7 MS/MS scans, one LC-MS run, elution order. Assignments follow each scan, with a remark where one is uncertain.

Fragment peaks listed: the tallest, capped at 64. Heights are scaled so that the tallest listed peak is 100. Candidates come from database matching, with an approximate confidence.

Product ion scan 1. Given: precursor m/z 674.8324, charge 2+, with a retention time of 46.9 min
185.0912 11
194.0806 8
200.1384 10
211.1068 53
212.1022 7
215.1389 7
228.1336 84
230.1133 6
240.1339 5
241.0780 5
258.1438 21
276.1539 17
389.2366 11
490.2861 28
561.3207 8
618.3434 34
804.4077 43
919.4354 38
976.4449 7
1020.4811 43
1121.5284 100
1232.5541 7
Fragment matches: -
Top candidate: no confident match
Neutral mass: 1347.650 Da

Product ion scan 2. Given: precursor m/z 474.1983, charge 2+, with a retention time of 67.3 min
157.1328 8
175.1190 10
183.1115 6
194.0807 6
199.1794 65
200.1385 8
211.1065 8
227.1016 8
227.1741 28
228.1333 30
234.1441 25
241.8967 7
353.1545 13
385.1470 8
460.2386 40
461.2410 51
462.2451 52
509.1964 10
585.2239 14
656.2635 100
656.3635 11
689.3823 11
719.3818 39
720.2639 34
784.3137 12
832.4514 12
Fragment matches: -
Top candidate: unassigned
Neutral mass: 946.382 Da

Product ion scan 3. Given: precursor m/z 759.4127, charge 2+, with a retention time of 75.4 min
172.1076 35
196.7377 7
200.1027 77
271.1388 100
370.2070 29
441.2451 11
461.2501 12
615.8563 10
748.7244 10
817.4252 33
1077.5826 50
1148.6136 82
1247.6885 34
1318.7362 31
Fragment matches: 172.1076 is a2, 200.1027 is b2, 271.1388 is b3, 370.2070 is b4, 441.2451 is b5, 1077.5826 is y9, 1148.6136 is y10, 1247.6885 is y11, 1318.7362 is y12
Top candidate: AQAVASDVRSTTRR, 90%
Elemental formula: C60H108N24O22
Calculated monoisotopic mass: 1516.8070 Da
Neutral mass: 1516.811 Da
Order taken from the database: A1-Q2, S6-R14

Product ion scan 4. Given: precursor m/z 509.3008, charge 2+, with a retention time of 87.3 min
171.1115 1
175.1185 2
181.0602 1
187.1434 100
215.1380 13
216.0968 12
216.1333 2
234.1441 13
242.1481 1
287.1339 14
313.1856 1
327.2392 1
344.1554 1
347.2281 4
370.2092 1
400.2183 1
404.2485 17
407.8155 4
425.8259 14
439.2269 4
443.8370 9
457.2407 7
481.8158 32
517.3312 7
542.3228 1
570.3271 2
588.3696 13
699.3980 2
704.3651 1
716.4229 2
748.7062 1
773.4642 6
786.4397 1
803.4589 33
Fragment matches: 171.1115 is LG internal, 187.1434 is a2, 215.1380 is b2, 216.0968 is SQ internal, 216.1333 is y2-H2O, 234.1441 is y2, 242.1481 is ALG internal, 287.1339 is SQA internal, 313.1856 is QAL internal, 347.2281 is y3, 370.2092 is QALG internal, 400.2183 is ISQA internal, 404.2485 is y4, 517.3312 is y5, 588.3696 is y6, 699.3980 is y7-NH3, 716.4229 is y7, 786.4397 is y8-NH3, 803.4589 is y8
Top candidate: TISQALGISK, 99%
Elemental formula: C44H80N12O15
Calculated monoisotopic mass: 1016.5866 Da
Neutral mass: 1016.587 Da
Order taken from the database: T1-I2, S9-K10

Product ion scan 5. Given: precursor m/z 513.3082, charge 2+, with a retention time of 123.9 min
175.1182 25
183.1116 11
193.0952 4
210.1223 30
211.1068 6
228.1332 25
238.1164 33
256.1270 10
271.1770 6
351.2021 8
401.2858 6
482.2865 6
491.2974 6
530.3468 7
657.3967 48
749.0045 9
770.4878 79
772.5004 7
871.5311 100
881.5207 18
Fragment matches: -
Top candidate: unknown
Neutral mass: 1024.602 Da

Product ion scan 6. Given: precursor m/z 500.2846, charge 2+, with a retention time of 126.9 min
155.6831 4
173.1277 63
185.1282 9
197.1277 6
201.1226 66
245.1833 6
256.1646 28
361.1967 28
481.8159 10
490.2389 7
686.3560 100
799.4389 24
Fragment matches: 173.1277 is a2, 197.1277 is PV internal, 201.1226 is b2, 361.1967 is y2, 490.2389 is y3, 686.3560 is y5, 799.4389 is y6
Top candidate: TVIPVEWR, 85%
Elemental formula: C47H74N12O12
Calculated monoisotopic mass: 998.5549 Da
Neutral mass: 998.555 Da
Order taken from the database: T1-V2, P4-V5, W7-R8

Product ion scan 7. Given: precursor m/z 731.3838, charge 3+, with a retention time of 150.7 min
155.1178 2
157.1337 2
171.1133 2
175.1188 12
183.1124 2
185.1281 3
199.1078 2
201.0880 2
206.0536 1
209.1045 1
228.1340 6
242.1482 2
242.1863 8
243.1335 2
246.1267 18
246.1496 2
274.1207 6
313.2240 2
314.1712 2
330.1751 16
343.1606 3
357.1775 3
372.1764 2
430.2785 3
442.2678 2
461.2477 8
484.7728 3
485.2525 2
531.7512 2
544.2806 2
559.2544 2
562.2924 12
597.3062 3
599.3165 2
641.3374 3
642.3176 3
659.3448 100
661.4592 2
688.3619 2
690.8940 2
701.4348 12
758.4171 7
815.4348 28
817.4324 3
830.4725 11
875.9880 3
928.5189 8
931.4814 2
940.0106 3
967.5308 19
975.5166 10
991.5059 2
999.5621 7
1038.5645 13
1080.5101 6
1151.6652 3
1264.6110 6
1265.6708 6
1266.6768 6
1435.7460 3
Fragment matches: -
Top candidate: unknown
Neutral mass: 2191.130 Da

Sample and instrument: Sample details: organism: Trichodesmium; material: colonies of mixed morphology; setting: open ocean surface, subtropical Atlantic; extract: SDS protein extract, tryptic digest. Protease for the digest: trypsin. The instrument used was Q Exactive HF.